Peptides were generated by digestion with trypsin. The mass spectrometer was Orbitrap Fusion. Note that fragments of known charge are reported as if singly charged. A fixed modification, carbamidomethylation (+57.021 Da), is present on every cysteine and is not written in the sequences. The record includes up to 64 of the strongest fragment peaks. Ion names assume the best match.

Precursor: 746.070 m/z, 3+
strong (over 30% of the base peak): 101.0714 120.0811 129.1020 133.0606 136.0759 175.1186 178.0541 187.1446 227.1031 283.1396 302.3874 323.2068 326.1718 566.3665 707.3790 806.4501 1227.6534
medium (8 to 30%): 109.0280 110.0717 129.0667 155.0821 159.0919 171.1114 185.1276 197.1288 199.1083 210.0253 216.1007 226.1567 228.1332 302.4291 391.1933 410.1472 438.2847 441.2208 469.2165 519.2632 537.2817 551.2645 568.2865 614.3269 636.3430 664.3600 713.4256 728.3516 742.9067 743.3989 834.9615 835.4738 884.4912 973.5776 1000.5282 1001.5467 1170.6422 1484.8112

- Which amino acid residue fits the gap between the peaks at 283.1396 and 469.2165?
  The distance between the peaks is 186.0769, which fits the residue mass of tryptophan (W), 186.0793.

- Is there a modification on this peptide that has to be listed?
  No.

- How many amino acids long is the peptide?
  22 residues.

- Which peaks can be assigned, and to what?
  [(175.1186, "y1"), (537.2817, "y4"), (636.3430, "y5"), (707.3790, "y6"), (806.4501, "y7"), (1000.5282, "y9"), (1170.6422, "y11"), (1227.6534, "y12"), (614.3269, "y12++"), (1484.8112, "y15"), (742.9067, "y15++"), (834.9615, "y17++"), (884.4912, "y18++"), (155.0821, "b2"), (283.1396, "b3"), (469.2165, "b4"), (568.2865, "b5"), (519.2632, "y4-H2O"), (551.2645, "b5-NH3"), (441.2208, "a4"), (171.1114, "internal VA"), (185.1276, "internal AI"), (228.1332, "internal VQ"), (101.0714, "Imm-Q"), (110.0717, "Imm-H"), (136.0759, "Imm-Y"), (159.0919, "Imm-W")]

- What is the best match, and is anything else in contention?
  PGQWVAISGIGGLGHVAVQYAR (high)

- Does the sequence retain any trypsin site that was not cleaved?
  No.

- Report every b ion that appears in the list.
  b2, b3, b4 and b5.

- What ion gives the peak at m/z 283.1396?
  m/z: 283.1396 | Ion: b3 | Description: the first 3 residues (PGQ), charge 1+